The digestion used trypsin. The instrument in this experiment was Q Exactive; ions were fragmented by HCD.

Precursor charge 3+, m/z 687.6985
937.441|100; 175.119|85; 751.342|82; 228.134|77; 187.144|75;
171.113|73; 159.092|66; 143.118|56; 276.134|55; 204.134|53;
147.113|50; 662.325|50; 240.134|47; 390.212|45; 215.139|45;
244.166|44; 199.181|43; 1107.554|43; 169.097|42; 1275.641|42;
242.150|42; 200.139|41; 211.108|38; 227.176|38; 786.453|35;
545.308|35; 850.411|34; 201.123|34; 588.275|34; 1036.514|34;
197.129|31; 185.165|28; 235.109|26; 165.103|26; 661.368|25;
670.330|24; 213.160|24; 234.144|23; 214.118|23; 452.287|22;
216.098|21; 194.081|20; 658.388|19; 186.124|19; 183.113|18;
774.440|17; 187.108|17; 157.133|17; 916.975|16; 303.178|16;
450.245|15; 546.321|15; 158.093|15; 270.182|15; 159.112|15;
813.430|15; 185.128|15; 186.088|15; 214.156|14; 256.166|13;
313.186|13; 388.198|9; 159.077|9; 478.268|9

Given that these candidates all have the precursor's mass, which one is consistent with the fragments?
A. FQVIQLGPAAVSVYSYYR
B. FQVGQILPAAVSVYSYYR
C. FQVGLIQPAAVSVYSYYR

Candidate C, FQVGLIQPAAVSVYSYYR.

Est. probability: 0.99
Interpreted peaks: 175.119 (y1 +R); 588.275 (y4 +SYY); 751.342 (y5 +Y); 850.411 (y6 +V); 937.441 (y7 +S); 1036.514 (y8 +V); 1107.554 (y9 +A); 1275.641 (y11 +PA); 276.134 (b2 +FQ); 545.308 (b5 +VGL); 658.388 (b6 +I); 786.453 (b7 +Q); 158.093 (y1-NH3); 240.134 (internal-PAA); 242.150 (internal-AAV); 270.182 (internal-VGL); 452.287 (internal-LIQP)